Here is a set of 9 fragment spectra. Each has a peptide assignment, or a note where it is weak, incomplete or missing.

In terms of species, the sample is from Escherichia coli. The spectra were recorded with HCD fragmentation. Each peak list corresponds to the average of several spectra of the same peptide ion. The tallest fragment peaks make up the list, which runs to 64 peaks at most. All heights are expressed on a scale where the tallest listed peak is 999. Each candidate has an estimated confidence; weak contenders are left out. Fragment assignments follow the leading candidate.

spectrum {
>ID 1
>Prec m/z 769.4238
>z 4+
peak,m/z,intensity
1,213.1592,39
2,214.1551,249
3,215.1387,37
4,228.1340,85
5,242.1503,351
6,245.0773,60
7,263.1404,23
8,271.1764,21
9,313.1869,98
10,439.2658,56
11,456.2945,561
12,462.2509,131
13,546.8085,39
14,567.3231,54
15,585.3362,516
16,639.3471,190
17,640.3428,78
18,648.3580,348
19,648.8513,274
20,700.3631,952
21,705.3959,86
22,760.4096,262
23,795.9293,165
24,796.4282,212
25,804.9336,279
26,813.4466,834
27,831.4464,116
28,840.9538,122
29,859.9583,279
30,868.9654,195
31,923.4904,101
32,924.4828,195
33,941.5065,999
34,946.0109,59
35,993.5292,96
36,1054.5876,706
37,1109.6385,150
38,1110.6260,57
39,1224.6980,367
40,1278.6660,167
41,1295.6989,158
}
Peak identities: 941.5065 -> y8, 700.3631 -> y6, 813.4466 -> y7, 1054.5876 -> y9, 456.2945 -> y4, 585.3362 -> y5, 1224.6980 -> y11, 242.1503 -> b2, 648.8513 -> b12²⁺, 214.1551 -> a2, 796.4282 -> y7-NH3, 924.4828 -> y8-NH3, 1278.6660 -> b12-H2O, 462.2509 -> y8-H2O²⁺, 840.9538 -> b16²⁺, 923.4904 -> y8-H2O, 313.1869 -> b3, 993.5292 -> b9-H2O, 705.3959 -> b13²⁺, 228.1340 -> int GIG, 245.0773 -> int DE, 1110.6260 -> b10, 439.2658 -> y4-NH3, 567.3231 -> y5-H2O, 546.8085 -> b10-H2O²⁺, 271.1764 -> y2-NH3
Shortlist:
* QIALALR(cit)DEVADLEAAGIGIIQIDEPALR (prob. 0.90)

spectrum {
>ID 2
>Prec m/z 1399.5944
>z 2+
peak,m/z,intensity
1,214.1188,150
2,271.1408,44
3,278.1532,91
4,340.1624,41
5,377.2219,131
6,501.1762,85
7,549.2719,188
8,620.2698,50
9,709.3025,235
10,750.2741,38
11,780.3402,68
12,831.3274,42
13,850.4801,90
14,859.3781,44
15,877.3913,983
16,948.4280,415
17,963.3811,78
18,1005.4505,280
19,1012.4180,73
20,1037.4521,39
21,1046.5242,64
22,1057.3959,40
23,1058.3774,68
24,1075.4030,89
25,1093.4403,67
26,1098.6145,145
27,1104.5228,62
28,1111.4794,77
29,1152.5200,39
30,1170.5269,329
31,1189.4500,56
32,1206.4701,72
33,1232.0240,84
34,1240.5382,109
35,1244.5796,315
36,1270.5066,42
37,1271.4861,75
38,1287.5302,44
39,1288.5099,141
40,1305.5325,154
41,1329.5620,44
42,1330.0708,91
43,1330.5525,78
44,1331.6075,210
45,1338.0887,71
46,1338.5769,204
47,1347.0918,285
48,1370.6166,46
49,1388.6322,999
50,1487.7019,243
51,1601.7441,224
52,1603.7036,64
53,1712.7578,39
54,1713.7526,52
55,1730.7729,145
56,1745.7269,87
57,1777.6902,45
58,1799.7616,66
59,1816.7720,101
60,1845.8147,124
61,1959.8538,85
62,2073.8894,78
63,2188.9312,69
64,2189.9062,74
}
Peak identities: 877.3913 -> y8, 948.4280 -> y9, 1005.4505 -> y10, 709.3025 -> y6, 549.2719 -> y5, 1305.5325 -> b12, 214.1188 -> b2, 1288.5099 -> b12-NH3, 377.2219 -> y3, 278.1532 -> y2, 1075.4030 -> b10-NH3, 501.1762 -> int PAC(cam)GD, 963.3811 -> b9, 1206.4701 -> b11, 780.3402 -> y7, 1104.5228 -> y11, 1189.4500 -> b11-NH3, 620.2698 -> b6, 1287.5302 -> b12-H2O, 859.3781 -> y8-H2O, 271.1408 -> b3, 831.3274 -> b8-NH3, 340.1624 -> b4-H2O
Shortlist:
* NVGSFDNNDENVGSGM(cam)VGAPAC(cam)GDVMK (prob. 0.99)

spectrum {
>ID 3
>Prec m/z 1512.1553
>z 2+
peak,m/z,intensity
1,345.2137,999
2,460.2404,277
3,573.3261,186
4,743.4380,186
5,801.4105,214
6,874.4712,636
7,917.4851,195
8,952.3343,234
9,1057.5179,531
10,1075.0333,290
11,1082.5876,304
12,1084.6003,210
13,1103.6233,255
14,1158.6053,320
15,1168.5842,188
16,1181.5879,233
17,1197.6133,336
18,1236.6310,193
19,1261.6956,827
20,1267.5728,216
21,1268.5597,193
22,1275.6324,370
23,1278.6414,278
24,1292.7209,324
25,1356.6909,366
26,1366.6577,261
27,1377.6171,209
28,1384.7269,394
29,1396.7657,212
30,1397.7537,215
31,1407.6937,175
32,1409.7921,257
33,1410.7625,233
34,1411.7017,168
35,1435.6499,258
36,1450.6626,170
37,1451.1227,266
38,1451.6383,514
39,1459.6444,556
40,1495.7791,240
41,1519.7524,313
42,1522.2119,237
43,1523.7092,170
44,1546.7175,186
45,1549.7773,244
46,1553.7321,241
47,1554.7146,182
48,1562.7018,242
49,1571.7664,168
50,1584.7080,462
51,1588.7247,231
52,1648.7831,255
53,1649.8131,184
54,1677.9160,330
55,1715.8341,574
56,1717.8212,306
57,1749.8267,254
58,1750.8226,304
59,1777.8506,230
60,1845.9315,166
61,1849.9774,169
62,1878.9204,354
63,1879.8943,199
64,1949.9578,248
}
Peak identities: 345.2137 -> y3, 874.4712 -> y8, 460.2404 -> y4, 573.3261 -> y5, 743.4380 -> y7
Shortlist:
* GGDGNYGYNAAT(cam)EEYGNMIDMGILDPTK (prob. 0.60)
* none of these (prob. 0.40)

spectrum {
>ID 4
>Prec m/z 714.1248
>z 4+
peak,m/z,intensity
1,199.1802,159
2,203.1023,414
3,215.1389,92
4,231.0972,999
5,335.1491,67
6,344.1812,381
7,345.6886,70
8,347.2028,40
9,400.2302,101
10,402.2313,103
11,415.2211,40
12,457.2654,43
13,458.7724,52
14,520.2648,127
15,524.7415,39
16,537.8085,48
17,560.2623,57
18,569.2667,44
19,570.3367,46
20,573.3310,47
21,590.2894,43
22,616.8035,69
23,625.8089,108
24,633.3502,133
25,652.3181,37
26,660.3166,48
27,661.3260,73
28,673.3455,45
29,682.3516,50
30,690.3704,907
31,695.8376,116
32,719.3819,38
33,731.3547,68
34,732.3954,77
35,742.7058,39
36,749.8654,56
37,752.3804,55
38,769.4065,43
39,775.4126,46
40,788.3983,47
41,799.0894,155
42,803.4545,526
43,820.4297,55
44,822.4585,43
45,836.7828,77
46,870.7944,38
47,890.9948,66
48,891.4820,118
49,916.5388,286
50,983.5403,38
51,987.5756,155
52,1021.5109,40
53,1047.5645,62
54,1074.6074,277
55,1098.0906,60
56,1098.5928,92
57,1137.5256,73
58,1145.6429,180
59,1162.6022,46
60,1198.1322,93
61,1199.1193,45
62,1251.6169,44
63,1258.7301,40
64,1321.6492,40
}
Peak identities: 231.0972 -> b2, 203.1023 -> a2, 344.1812 -> b3, 788.3983 -> y6-NH3, 1199.1193 -> y24²⁺, 457.2654 -> b4, 415.2211 -> int IAET
Shortlist:
* TEIIAETGAGQHGVASALASALLGLK(cm)C(cm)R (prob. 0.60)
* none of these (prob. 0.40)

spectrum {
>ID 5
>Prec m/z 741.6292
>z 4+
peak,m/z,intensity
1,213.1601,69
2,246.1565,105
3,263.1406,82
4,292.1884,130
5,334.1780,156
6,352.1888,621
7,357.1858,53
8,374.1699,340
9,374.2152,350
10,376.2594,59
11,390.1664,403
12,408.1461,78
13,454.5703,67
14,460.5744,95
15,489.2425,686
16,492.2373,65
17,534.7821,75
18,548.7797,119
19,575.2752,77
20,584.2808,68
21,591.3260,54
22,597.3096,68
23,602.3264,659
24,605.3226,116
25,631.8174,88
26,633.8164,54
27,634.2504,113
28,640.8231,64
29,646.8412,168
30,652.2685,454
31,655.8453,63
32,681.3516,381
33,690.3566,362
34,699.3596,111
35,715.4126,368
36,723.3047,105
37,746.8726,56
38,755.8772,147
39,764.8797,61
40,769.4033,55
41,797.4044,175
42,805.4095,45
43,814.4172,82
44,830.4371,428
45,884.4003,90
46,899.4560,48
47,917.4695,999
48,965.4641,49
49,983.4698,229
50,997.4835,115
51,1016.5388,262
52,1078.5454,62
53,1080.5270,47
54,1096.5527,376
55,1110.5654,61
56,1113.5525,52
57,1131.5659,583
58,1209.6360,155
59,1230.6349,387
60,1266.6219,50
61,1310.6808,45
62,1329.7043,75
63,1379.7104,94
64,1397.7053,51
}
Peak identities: 917.4695 -> y8, 489.2425 -> y4, 602.3264 -> y5, 1131.5659 -> y10, 830.4371 -> y7, 1230.6349 -> y11, 715.4126 -> y6, 374.2152 -> y3, 1016.5388 -> y9, 797.4044 -> b8-CH4SO, 246.1565 -> y2, 1329.7043 -> y12, 213.1601 -> b2, 357.1858 -> y3-NH3, 1113.5525 -> y10-H2O, 899.4560 -> y8-H2O
Shortlist:
* VLDDTM(ox)AVA(me3)DILTSMVVDVSDLLDQAR (prob. 0.70)
* VLDDTMAVA(me3)DILTSM(ox)VVDVSDLLDQAR (prob. 0.20)
The doubt is over which residue is modified.

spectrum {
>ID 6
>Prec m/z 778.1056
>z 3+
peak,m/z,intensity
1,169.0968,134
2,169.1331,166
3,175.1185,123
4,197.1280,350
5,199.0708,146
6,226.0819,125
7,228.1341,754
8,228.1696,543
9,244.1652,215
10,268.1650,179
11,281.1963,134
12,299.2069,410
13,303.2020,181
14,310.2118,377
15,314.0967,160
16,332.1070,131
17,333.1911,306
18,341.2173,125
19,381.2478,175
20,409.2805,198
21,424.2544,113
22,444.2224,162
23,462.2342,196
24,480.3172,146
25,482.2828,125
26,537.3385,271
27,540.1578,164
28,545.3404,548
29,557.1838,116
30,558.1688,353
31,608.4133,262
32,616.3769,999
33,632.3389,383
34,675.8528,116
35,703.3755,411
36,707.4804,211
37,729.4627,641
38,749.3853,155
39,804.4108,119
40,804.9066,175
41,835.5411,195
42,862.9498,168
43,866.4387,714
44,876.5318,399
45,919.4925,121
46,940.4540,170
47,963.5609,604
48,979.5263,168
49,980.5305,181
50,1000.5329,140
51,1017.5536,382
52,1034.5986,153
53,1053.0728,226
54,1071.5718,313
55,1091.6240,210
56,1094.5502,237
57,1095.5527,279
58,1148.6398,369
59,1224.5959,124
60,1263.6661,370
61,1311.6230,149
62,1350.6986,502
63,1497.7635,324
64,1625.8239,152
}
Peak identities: 228.1696 -> b2, 1350.6986 -> y14, 299.2069 -> b3, 632.3389 -> y13²⁺, 1017.5536 -> y20²⁺, 310.2118 -> int PVI, 1263.6661 -> y13, 1497.7635 -> y15, 537.3385 -> int PVIVQ, 608.4133 -> b6, 1053.0728 -> y21²⁺, 707.4804 -> b7, 409.2805 -> int PVIV, 462.2342 -> int VQFS, 835.5411 -> b8, 303.2020 -> y3, 268.1650 -> int APV, 381.2478 -> int APVI, 804.9066 -> y16-NH3²⁺, 862.9498 -> y17²⁺, 749.3853 -> y15²⁺, 1625.8239 -> y16, 281.1963 -> b3-H2O, 341.2173 -> int IVQ, 919.4925 -> y18²⁺, 804.4108 -> y16-H2O²⁺, 675.8528 -> y14²⁺
Shortlist:
* VKAPVIVQFSNGGASFIAGK(cm)GVK (prob. 0.90)

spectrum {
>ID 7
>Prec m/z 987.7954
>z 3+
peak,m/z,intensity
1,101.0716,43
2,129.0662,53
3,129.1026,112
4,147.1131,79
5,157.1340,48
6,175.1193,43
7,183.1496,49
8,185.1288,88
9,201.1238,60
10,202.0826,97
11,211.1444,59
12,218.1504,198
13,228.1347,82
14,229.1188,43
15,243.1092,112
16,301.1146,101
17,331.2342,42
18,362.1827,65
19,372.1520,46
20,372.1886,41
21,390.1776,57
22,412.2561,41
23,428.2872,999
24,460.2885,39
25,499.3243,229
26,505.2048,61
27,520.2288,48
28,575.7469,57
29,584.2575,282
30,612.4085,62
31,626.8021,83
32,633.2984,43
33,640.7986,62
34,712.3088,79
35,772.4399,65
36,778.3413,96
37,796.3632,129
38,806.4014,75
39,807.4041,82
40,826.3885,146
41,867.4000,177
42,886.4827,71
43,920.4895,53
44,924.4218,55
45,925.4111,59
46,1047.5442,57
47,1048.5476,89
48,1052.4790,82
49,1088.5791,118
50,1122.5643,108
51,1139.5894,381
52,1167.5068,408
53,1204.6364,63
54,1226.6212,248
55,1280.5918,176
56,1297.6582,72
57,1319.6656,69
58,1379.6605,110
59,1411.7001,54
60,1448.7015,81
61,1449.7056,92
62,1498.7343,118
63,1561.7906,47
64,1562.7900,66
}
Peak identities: 428.2872 -> y4, 1167.5068 -> b11, 584.2575 -> b11²⁺, 499.3243 -> y5, 218.1504 -> y2, 867.4000 -> b8, 1280.5918 -> b12, 826.3885 -> b16²⁺, 796.3632 -> b7, 1088.5791 -> y10, 129.1026 -> y1-H2O, 243.1092 -> b3, 1379.6605 -> b13, 301.1146 -> int GQD, 202.0826 -> int SN, 185.1288 -> int LA, 1052.4790 -> b10, 147.1131 -> y1, 886.4827 -> y8, 362.1827 -> a4, 772.4399 -> y7, 612.4085 -> y6, 640.7986 -> b12²⁺, 505.2048 -> b5, 201.1238 -> y2-NH3, 925.4111 -> b9 M+1, 211.1444 -> int PL, 390.1776 -> b4, 575.7469 -> b11-NH3²⁺, 924.4218 -> b9, 129.0662 -> b2, 183.1496 -> int PL-CO, 157.1340 -> int LA-CO, 372.1520 -> int AGQD, 229.1188 -> int DI, 101.0716 -> a2, 633.2984 -> b6, 331.2342 -> y3, 372.1886 -> int VSNA
Shortlist:
* GANFDKYAGQDIVSNASC(diox)TTNC(cam)LAPLAK (prob. 0.99)

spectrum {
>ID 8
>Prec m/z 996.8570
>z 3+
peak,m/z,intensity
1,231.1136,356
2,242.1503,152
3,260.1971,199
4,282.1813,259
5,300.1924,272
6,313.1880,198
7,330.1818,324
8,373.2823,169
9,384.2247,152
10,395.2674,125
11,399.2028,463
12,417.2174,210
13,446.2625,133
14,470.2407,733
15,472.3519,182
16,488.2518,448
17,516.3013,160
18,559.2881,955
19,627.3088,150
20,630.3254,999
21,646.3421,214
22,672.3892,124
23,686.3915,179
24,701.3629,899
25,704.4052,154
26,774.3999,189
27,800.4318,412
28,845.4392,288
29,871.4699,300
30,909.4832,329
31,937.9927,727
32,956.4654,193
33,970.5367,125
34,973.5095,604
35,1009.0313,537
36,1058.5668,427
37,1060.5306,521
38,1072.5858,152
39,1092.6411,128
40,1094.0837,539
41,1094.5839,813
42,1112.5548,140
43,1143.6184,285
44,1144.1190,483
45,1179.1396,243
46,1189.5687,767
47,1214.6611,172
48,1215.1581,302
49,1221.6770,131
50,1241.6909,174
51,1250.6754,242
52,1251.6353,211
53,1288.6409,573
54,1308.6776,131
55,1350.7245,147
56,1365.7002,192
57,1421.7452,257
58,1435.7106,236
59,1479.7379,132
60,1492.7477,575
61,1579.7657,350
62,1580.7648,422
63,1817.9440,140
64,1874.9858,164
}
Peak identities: 1094.5839 -> y21²⁺ M+1, 937.9927 -> y17²⁺, 973.5095 -> y18²⁺, 1094.0837 -> y21²⁺, 1009.0313 -> y19²⁺, 1144.1190 -> y22²⁺ M+1, 1058.5668 -> y20²⁺, 909.4832 -> y16²⁺, 1215.1581 -> y24²⁺ M+1, 1143.6184 -> y22²⁺, 1421.7452 -> y12, 1179.1396 -> y23²⁺, 260.1971 -> y2, 313.1880 -> int AAAV, 472.3519 -> y4, 1214.6611 -> y24²⁺, 373.2823 -> y3, 1874.9858 -> y17, 242.1503 -> int AAV, 1350.7245 -> y11, 1817.9440 -> y16, 1221.6770 -> y10, 1092.6411 -> y9
Shortlist:
* FGVS(fo)AAAAVAVAAGPVEAAEEKTEFDVILK (prob. 0.99)

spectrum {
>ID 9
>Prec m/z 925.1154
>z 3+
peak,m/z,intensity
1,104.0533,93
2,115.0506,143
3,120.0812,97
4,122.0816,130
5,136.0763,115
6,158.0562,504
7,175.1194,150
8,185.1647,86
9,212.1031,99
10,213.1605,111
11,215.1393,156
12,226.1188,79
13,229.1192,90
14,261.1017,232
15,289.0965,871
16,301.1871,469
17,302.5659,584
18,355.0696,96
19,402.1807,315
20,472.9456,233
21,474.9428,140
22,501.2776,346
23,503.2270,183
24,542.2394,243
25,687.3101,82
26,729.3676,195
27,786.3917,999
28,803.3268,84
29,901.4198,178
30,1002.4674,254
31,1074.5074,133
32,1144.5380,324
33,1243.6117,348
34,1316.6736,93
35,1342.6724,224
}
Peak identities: 786.3917 -> y7, 1243.6117 -> y12, 501.2776 -> y4, 1144.5380 -> y11, 1002.4674 -> y9, 1342.6724 -> y13, 729.3676 -> y6, 901.4198 -> y8, 175.1194 -> y1, 104.0533 -> imm. M, 687.3101 -> b7
Shortlist:
* NMIT(fo)GAAQM(ox)DGAILVVAATDGPMPQTR (prob. 0.60)
* (fo)-NMITGAAQM(ox)DGAILVVAATDGPMPQTR (prob. 0.20)
* NM(ox)IT(fo)GAAQMDGAILVVAATDGPMPQTR (prob. 0.05)
The doubt is over which residue is modified.